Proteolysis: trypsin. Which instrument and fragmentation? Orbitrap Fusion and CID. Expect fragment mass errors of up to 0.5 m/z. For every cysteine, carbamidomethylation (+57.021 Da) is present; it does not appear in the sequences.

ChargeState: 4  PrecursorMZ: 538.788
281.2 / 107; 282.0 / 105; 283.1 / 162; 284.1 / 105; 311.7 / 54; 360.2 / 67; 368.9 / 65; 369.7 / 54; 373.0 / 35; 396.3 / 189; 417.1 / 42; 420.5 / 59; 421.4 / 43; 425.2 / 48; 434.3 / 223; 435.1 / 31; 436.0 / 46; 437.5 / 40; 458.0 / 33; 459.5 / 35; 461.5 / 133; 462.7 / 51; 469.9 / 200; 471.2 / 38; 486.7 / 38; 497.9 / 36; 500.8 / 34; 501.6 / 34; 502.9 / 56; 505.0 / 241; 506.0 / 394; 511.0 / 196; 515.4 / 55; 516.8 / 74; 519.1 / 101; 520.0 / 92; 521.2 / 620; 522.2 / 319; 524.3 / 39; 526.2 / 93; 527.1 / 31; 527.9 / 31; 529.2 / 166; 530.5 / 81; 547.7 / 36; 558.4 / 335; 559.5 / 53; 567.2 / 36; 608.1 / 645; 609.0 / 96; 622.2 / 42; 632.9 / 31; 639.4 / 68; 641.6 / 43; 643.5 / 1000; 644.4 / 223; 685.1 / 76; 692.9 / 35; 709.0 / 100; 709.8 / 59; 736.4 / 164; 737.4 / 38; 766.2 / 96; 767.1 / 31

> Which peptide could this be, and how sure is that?
KAM[Oxidation]FQNMAVSLFEHELIK
Est. probability: 95%

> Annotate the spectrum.
y5 (639.4), y9++ (558.4), y10++ (608.1), y11++ (643.5), y12++ (709.0), y13++ (766.2), b6 (736.4), b7++ (434.3), b8++ (469.9), b6 isotope (737.4)

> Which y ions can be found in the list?
y5, y9, y10, y11, y12 and y13.

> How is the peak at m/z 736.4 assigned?
m/z 736.4 represents b6, namely the first 6 residues (KAMFQN), charge 1+.